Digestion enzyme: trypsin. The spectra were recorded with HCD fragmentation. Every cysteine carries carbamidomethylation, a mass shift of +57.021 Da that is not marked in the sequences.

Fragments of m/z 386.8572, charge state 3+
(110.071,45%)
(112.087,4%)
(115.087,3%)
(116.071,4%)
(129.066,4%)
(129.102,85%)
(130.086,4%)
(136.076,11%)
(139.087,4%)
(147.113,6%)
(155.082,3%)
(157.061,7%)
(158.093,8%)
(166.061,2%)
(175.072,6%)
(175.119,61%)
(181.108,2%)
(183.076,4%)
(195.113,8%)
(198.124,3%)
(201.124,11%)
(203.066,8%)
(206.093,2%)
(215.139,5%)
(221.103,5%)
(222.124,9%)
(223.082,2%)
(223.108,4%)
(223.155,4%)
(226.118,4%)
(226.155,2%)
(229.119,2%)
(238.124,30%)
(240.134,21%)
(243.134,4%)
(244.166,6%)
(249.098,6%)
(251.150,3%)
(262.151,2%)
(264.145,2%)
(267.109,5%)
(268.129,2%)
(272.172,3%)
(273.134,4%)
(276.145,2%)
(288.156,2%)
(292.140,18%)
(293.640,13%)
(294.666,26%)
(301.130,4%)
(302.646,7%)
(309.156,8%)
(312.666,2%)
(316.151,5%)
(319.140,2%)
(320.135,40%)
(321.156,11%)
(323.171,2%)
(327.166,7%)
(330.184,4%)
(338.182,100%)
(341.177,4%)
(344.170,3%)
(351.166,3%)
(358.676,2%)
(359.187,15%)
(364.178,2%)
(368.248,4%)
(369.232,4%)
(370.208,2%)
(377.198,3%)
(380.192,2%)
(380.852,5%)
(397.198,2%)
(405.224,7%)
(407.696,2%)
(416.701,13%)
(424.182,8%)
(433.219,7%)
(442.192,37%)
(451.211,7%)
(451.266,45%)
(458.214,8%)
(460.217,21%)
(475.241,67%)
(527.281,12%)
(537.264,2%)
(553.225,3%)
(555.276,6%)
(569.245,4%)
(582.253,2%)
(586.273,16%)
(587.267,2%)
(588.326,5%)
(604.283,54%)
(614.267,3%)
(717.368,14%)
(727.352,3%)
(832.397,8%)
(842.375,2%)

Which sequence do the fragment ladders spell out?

The neutral mass of the precursor (m/z 386.8572, 3+) is 1157.550 Da.

y series, C-terminal residue first, counted from water plus a proton (19.018):
y1 175.119: +156.101 = R
y2 338.182: +163.063 = Y
y3 475.241: +137.059 = H
y4 604.283: +129.042 = E
y5 717.368: +113.085 = L/I
y6 832.397: +115.029 = D
From the end of the y ladder to the whole peptide (MH+): 326.16 = a stretch of undetermined residues

From a start of one proton (1.007), the b ions read from the N-terminal end:
b(n) 240.134: +239.127 = a stretch of undetermined residues
b(n) 327.166: +87.032 = S
b(n) 442.192: +115.026 = D
b(n) 555.276: +113.084 = L/I

What the steps support is [239.127 Da]SDLEHYR; they leave the rest open. Any L could be I.

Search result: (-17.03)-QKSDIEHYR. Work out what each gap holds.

(-17.03)-QK weighs 239.127, for the gap of 239.127.
Whole peptide: calculated 1157.547 Da, measured 1157.550.

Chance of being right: 0.99
Ions assigned: y_1 +R (175.119); y_2 +Y (338.182); y_3 +H (475.241); y_3++ (238.124); y_4 +E (604.283); y_4++ (302.646); y_5 +I (717.368); y_5++ (359.187); y_6 +D (832.397); y_6++ (416.701); y_7++ +S (460.217); b_2 +(-17.03)-QK (240.134); b_3 +S (327.166); b_4 +D (442.192); b_5 +I (555.276); y_1-NH3 (158.093); y_2-NH3 (321.156); y_3-NH3 (458.214); y_4-H2O (586.273); y_4-H2O++ (293.640); y_6-H2O++ (407.696); y_7-H2O++ (451.211); b_2-H2O (222.124); b_2-NH3 (223.108); b_3-H2O (309.156); b_3-H2O++ (155.082); b_4-H2O (424.182); b_5-H2O (537.264); a_5 (527.281); precursor-H2O+++ (380.852); internal SD-CO (175.072); internal DI-CO (201.124); internal SD (203.066); internal IE-CO (215.139); internal DI (229.119); internal IE (243.134); internal EH-H2O (249.098); internal EH (267.109); internal HY-CO (273.134); internal HY (301.130); internal SDI (316.151); internal IEH (380.192); imm H (110.071); imm R-NH3 (112.087); imm Y (136.076)